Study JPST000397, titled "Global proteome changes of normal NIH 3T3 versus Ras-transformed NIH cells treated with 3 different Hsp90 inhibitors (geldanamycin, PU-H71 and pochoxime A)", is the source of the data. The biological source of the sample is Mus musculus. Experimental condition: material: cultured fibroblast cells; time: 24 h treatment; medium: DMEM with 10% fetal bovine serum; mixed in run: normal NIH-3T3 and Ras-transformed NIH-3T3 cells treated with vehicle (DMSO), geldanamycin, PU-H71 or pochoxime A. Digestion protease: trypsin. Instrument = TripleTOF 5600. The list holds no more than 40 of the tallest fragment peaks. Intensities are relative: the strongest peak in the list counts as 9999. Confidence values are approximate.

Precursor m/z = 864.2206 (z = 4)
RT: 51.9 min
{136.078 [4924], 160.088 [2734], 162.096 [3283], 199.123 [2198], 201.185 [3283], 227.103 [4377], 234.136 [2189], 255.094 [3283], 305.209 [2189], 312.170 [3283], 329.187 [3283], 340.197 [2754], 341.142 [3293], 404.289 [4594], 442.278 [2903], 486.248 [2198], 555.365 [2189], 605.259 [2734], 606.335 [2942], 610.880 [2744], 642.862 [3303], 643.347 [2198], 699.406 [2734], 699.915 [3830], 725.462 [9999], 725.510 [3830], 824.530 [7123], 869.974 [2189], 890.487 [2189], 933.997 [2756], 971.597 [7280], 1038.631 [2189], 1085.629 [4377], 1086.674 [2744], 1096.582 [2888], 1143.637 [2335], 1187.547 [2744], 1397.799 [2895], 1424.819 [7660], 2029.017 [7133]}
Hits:
1. (itraq8)-VSDK(itraq8)VM(ox)IPQDEYPEINFVGLLIGPR	99%
PTMs: an iTRAQ 8-plex tag on the N-terminus, an iTRAQ 8-plex tag on K4 and oxidation on M6 | Theoretical neutral mass: 3452.8839 Da | Error: -8.8 ppm | Bonds covered: 14 of 24 | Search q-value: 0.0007 | Precursor neutral mass: 3452.853 Da | Residues the ladder does not order: S2-D3, V5-M6, P8-E11, P13-I15, G19-L20, G23-R25
Explained peaks: y3 = 329.187; y4 = 442.278; y5 = 555.365; y7 = 725.462; y8 = 824.530; y9 = 971.597; y10 = 1085.629; y13 = 1424.819; b1 = 404.289; b3 = 606.335; b4 = 1038.631; b6²⁺ = 642.862; b7 = 1397.799; b7²⁺ = 699.406; b11²⁺ = 933.997; y3-NH3 = 312.170; int PE = 227.103; int PQD = 341.142; immonium Y = 136.078; intact tag = 305.209